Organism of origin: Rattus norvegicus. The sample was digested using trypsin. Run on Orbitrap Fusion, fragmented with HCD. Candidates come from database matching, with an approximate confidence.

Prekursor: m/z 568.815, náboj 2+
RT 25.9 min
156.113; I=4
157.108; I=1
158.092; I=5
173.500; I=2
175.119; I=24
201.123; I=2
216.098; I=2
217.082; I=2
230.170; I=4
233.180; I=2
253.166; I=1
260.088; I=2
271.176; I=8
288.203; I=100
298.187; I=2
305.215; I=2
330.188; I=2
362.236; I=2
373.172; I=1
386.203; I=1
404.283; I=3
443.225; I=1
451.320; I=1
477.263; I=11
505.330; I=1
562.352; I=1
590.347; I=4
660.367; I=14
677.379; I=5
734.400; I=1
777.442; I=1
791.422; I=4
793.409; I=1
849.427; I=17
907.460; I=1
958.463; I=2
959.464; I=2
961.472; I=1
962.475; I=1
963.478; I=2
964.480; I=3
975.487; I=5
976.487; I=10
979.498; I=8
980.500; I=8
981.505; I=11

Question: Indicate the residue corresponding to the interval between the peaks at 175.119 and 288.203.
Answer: The separation is 113.084, consistent with leucine or isoleucine (L/I) at residue mass 113.084.

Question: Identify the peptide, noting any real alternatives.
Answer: [TMTpro]-GDLSGDLR (very high)

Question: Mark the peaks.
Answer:
| m/z | ion |
|---|---|
| 175.119 | y1 |
| 288.203 | y2 |
| 660.367 | y6 |
| 362.236 | b1 |
| 477.263 | b2 |
| 590.347 | b3 |
| 677.379 | b4 |
| 734.400 | b5 |
| 849.427 | b6 |
| 157.108 | y1-H2O |
| 158.092 | y1-NH3 |
| 271.176 | y2-NH3 |
| 386.203 | y3-NH3 |
| 443.225 | y4-NH3 |
| 562.352 | a3 |
| 201.123 | internal-LS |
| 260.088 | internal-SGD |
| 373.172 | internal-DLSG |
| 305.215 | tag ion |

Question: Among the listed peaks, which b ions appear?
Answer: b1, b2, b3, b4, b5 and b6.

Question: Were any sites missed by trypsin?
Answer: No missed cleavages.

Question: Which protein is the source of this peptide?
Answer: Acyl-coenzyme A thioesterase 8 (Acot8, Q8VHK0), residues 17 to 24.

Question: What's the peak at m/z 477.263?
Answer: Ion b2 is the peak at m/z 477.263: the first 2 residues (GD), charge 1+.